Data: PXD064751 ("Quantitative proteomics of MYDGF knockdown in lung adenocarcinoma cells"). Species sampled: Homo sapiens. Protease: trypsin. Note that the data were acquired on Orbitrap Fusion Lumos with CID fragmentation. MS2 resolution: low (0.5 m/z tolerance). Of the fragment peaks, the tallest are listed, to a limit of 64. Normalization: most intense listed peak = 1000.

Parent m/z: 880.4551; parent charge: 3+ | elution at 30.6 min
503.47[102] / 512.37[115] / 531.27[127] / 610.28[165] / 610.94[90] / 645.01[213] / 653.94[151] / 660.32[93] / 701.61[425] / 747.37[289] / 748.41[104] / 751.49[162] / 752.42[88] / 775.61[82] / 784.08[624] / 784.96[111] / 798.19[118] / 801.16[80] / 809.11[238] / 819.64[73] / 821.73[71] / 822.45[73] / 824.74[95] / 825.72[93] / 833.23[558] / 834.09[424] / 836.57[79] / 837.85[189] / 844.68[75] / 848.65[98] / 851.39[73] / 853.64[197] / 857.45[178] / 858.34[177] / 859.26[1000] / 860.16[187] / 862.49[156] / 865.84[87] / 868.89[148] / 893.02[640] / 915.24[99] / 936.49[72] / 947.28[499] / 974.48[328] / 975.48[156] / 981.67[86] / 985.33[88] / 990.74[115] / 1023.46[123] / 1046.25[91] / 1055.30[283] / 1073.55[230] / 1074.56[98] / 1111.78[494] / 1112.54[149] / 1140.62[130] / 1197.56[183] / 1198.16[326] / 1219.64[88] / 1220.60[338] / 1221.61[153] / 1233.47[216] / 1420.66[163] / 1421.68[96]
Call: [TMT6plex]-NGNHVANSPVSIM[Oxidation]VVQSEIGDAR - 99%
Chemical formula: C107[13C]4H184N33[15N]O38S
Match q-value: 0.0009
Protein: Filamin-B (FLNB, O75369)
Species: Homo sapiens
Neutral mass: 2638.343 Da
Order not shown by the fragments: N1-A6, P9-V10, V15-Q16, G20-D21, A22-R23
Peak identities: b8++ 512.37; y5+ 531.27; b10++ 610.28; y11++ 610.94; b11-H2O++ 645.01; b11++ 653.94; y6+ 660.32; b12-H2O++ 701.61; y7+ 747.37; y7+ 13C 748.41; b5+ or y14-H2O++ 751.49; b13++ 784.08; y15++ 809.11; b6+ 822.45; b14++ 833.23; y8-H2O+ 857.45; b7+ 936.49; b16++ 947.28; y9+ 974.48; y9+ 13C 975.48; b17-H2O++ 981.67; b17++ 990.74; b8+ 1023.46; b18-H2O++ 1046.25; b18++ 1055.30; y10+ 1073.55; y10+ 13C 1074.56; b19++ 1111.78; b21++ 1197.56; b10+ 1219.64; y11+ 1220.60; y11+ 13C 1221.61; y13+ 1420.66; y13+ 13C 1421.68